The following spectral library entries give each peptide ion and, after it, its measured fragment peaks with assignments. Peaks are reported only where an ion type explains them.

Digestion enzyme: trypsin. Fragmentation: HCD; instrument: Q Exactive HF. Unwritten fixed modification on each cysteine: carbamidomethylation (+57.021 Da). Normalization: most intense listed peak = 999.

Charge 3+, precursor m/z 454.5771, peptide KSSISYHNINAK
129.102|999 = y1-H2O
130.086|296 = y1-NH3
136.076|194 = immonium Y
147.113|391 = y1
175.071|81 = SS internal
200.139|55 = y2-H2O
201.123|83 = y2-NH3
216.134|43 = b2
218.150|143 = y2
228.134|51 = NI internal
252.110|51 = HN internal
332.192|136 = y3
348.693|203 = y6^2
375.188|43 = SSIS internal
430.226|65 = y7^2
448.575|45 = parent-H2O^3
448.901|312 = parent-NH3^3
459.226|102 = b8^2
473.739|176 = y8^2
530.283|119 = y9^2
542.288|53 = y5-NH3
559.320|293 = y5
564.279|60 = b10-NH3^2
564.784|63 = b10-NH3^2 isotope
572.793|43 = b10^2
573.798|190 = y10^2
599.306|44 = b11-H2O^2
599.802|47 = b11-NH3^2
608.310|85 = b11^2
617.314|464 = y11^2
666.339|56 = b6
679.351|43 = y6-NH3
696.380|279 = y6
859.435|113 = y7
929.453|57 = y8-NH3
946.470|267 = y8
Chance of being right: 0.99

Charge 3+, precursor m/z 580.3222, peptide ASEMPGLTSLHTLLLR
127.086|45 = PG-CO internal
131.081|223 = a2
141.066|332 = b2-H2O
143.118|65 = GL-CO internal
155.081|359 = PG internal
159.076|260 = b2
171.113|86 = GL internal
175.119|220 = y1
189.087|65 = TS internal
199.071|141 = SE-H2O internal
217.081|165 = SE internal
233.095|92 = EM-CO internal
261.090|49 = EM internal
268.165|232 = PGL internal
270.108|761 = b3-H2O
288.119|393 = b3
288.202|55 = y2
348.124|37 = SEM internal
369.213|78 = PGLT internal
376.741|66 = y6^2
401.286|52 = y3
456.245|51 = PGLTS internal
476.798|45 = y8^2
514.371|97 = y4
527.323|140 = y9^2
583.866|100 = y10^2
603.370|55 = y11-H2O^2
612.377|248 = y11^2
615.418|299 = y5
651.898|169 = y12-H2O^2
660.902|999 = y12^2
726.421|75 = y13^2
752.477|497 = y6
865.562|174 = y7
952.591|359 = y8
1053.640|378 = y9
1166.723|55 = y10
1223.745|156 = y11
1320.797|87 = y12
Chance of being right: 0.99

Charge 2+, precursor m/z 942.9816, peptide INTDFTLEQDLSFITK
120.081|787 = immonium F
129.102|297 = y1-H2O
130.087|142 = y1-NH3
147.113|311 = y1
183.112|240 = LS-H2O internal
200.139|226 = a2
201.123|159 = LS internal
211.107|260 = b2-NH3
216.097|466 = NT internal
217.080|155 = TD internal
228.134|999 = b2
248.160|569 = y2
329.183|174 = b3
331.124|330 = NTD internal
346.137|137 = TDF-H2O internal
361.244|220 = y3
364.150|198 = TDF internal
426.197|158 = b4-H2O
427.181|171 = b4-NH3
444.206|300 = b4
478.192|145 = NTDF internal
508.313|351 = y4
573.266|120 = b5-H2O
595.347|402 = y5
674.313|217 = b6-H2O
708.432|334 = y6
787.391|121 = b7-H2O
823.457|350 = y7
916.439|136 = b8-H2O
934.475|307 = parent-NH3^2
951.515|456 = y8
1062.545|139 = y9-H2O
1063.532|188 = y9-NH3
1080.556|987 = y9
1193.641|756 = y10
1294.684|792 = y11
1441.757|375 = y12
1556.781|233 = y13
1657.841|188 = y14
Chance of being right: 0.99